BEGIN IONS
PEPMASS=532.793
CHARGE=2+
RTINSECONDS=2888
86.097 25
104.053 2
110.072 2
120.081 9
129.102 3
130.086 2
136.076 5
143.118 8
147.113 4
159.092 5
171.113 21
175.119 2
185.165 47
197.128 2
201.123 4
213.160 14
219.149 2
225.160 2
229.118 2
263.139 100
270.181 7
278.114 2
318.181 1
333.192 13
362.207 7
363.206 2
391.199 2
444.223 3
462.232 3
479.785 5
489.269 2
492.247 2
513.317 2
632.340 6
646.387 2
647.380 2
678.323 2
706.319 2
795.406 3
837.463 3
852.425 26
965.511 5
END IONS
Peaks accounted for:
147.113 y1 +K
333.192 y2 +W
462.232 y3 +E
632.340 y5 +GL
795.406 y6 +Y
852.425 y7 +G
965.511 y8 +L
213.160 b2 +VL
270.181 b3 +G
129.102 y1-H2O
130.086 y1-NH3
444.223 y3-H2O
185.165 a2
143.118 int(LG-CO)
171.113 int(LG)
278.114 int(GYG)
391.199 int(LGYG)
86.097 imm. L/I
136.076 imm. Y
159.092 imm. W
Candidate sequences:
  VLGYGLEWK, almost certain
Mods: none | Elemental formula: C52H77N11O13 | Bond coverage: 7 of 8 | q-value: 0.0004 | From protein: Fe2OG dioxygenase domain-containing protein (PSYICH_LOCUS13882, A0A9P0GJZ7) | Measured neutral mass: 1063.571 Da | Order not fixed by the main ion series: G5-L6

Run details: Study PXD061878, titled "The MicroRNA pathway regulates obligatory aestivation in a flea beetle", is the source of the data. The sample was prepared from Psylliodes chrysocephalus. Peptides were generated by digestion with trypsin. Fragment spectra were generated by HCD and measured on Q Exactive.